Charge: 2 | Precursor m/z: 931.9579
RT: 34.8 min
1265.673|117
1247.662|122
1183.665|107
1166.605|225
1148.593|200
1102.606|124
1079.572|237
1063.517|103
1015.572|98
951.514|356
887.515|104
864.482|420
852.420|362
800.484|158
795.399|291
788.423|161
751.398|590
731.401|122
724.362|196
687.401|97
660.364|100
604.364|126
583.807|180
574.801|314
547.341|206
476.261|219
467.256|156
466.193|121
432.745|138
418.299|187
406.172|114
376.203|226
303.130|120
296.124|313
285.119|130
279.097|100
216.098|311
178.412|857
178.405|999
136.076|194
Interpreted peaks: 136.076 immonium Y, 279.097 y2-NH3, 285.119 internal SQS-H2O, 296.124 y2, 303.130 internal SQS, 406.172 y3-H2O, 418.299 b1, 466.193 internal SSQY, 547.341 b2, 604.364 b3, 687.401 b4-CH4SO, 751.398 b4, 800.484 b5-CH4SO, 864.482 b5, 887.515 b6-CH4SO, 951.514 b6, 1015.572 b7-CH4SO, 1079.572 b7, 1102.606 b8-CH4SO, 1148.593 b8-H2O, 1166.605 b8, 1247.662 b9-H2O, 1265.673 b9
Sequence: [+304.2071]-LEGM[+15.9949]LSQSVSSQYN (confidence 0.99)
Molecular formula: C72[13C]7H128N18[15N]2O29S; Calculated mass: 1861.9052 Da; Precursor error: -2.1 ppm; Cleavages seen: 10 of 13; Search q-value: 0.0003; Protein: Methylosome subunit pICln (CLNS1A, P54105); Protein's organism: Homo sapiens; Cleavage: one end was not made by the enzyme; Residues the ladder does not order: S10-Q12, Y13-N14

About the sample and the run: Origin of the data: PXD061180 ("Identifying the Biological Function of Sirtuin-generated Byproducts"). organism=Homo sapiens. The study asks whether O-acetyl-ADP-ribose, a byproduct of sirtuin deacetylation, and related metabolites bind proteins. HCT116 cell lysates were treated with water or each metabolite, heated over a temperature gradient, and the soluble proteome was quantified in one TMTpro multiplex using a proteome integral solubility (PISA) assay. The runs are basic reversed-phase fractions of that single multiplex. The sample: strain: HCT116; material: cell lysate; extract: soluble fraction after 48-58 °C heat gradient; multiplexed treatments: water control, O-acetyl-ADP-ribose, ADP-ribose, nicotinamide, NAD, AMP (1 mM each). Cleaved with trypsin. Recorded with HCD fragmentation (instrument: Orbitrap Fusion Lumos).